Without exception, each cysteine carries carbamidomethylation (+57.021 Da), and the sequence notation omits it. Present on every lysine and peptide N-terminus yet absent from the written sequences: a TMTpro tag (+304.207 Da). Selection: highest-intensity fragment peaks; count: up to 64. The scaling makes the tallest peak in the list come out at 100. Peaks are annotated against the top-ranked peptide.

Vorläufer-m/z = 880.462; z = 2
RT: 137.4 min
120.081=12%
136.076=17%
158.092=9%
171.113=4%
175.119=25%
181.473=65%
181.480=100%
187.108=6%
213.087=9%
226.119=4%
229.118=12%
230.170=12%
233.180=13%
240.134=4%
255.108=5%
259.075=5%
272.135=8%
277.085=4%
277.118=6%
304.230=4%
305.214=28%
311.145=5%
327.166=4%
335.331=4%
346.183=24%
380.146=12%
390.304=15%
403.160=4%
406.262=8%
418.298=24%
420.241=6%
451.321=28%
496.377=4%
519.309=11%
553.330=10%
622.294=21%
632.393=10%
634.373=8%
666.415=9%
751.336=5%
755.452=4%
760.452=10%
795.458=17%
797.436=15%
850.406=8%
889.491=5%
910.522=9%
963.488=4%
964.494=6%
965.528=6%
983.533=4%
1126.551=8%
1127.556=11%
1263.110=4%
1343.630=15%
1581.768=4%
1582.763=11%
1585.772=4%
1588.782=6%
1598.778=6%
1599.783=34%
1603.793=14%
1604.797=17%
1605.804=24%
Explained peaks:
ion	m/z
y1 +R	175.119
y3 +GN	346.183
y5 +FE	622.294
y6 +E	751.336
y7 +V	850.406
y8 +I	963.488
y9 +Y	1126.551
b1 +I	418.298
b3 +SE	634.373
b4 +Y	797.436
b5 +I	910.522
y1-NH3	158.092
y2-NH3	272.135
a1	390.304
SEY internal	380.146
F immonium	120.081
Y immonium	136.076
whole tag	305.214
y9 isotope	1127.556
Plausible peptides:
1. ISEYIVEFEGNR	0.99
Chemical formula: C73[13C]7H123N17[15N]2O25 | Bonds covered: 8 of 11 | Species: Mus musculus | Order not shown by the fragments: S2-E3, F8-E9, G10-N11

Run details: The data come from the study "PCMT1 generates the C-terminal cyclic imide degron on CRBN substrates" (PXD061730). Species listed for the study: Homo sapiens and Mus musculus. Peptides were produced with trypsin as the protease. How were the spectra acquired? On Orbitrap Eclipse, using HCD.